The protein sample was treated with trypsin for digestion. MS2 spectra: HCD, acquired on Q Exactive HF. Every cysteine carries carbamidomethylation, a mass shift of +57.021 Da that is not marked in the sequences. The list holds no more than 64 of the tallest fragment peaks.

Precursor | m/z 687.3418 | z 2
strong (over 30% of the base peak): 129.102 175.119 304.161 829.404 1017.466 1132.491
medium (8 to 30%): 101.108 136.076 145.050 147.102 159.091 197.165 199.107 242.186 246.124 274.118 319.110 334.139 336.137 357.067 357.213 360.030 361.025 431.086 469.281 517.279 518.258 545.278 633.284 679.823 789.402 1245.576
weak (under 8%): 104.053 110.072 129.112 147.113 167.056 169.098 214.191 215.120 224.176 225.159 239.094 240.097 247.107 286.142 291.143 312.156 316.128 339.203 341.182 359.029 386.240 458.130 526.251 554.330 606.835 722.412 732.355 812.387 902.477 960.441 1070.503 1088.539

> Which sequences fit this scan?
KLDGMPVDVDER, near certain, 99%

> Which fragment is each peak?
m/z 101.11: a1
m/z 104.05: imm(M)
m/z 129.11: imm(R)
m/z 175.12: y1
m/z 214.19: a2
m/z 224.18: b2-H2O
m/z 225.16: b2-NH3
m/z 242.19: b2
m/z 286.14: LDG internal
m/z 304.16: y2
m/z 312.16: PVD internal
m/z 339.20: b3-H2O
m/z 357.21: b3
m/z 517.28: a5
m/z 518.26: y4
m/z 526.25: PVDVD internal
m/z 545.28: b5
m/z 633.28: y5
m/z 732.36: y6
m/z 829.40: y7
m/z 960.44: y8
m/z 1017.47: y9
m/z 1132.49: y10
m/z 1245.58: y11

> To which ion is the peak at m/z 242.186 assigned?
Identity of m/z 242.186: b2 - the first 2 residues (KL), charge 1+.

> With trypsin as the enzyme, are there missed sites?
1 in total, after K1.

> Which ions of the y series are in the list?
y1, y2, y4, y5, y6, y7, y8, y9, y10 and y11.

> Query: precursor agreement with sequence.
Against the calculated m/z of 687.3401, the error is +2.5 ppm.